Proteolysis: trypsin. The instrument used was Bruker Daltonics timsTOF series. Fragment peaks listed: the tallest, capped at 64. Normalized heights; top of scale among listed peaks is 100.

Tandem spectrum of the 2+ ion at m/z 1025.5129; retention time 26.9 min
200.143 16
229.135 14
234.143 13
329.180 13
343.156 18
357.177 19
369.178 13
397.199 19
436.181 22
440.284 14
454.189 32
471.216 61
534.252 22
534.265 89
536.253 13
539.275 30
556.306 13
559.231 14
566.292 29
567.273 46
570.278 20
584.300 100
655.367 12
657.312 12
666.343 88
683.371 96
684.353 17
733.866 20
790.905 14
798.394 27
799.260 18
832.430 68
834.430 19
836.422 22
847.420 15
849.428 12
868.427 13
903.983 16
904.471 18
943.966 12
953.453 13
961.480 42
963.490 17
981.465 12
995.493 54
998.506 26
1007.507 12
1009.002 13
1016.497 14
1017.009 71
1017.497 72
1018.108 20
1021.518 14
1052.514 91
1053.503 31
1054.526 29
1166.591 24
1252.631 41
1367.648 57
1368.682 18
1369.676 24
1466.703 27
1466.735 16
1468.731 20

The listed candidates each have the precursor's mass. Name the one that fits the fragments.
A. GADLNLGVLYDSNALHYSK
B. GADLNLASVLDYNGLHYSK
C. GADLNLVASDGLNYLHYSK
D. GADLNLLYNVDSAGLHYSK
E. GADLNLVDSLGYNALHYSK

E

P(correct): 99%
Marked peaks:
234.143  y2
534.265  y4
832.430  y7
995.493  y8
1052.514  y9
1252.631  y11
1367.648  y12
1466.735  y13
733.866  y13++
847.420  y15++
903.983  y16++
961.480  y17++
357.177  b4
471.216  b5
584.300  b6
683.371  b7
798.394  b8
998.506  b10
454.189  b5-NH3
566.292  b6-H2O
567.273  b6-NH3
666.343  b7-NH3
943.966  b18-NH3++
329.180  a4
556.306  a6
1016.497  parent-H2O++
1017.009  parent-NH3++
440.284  internal-LNLV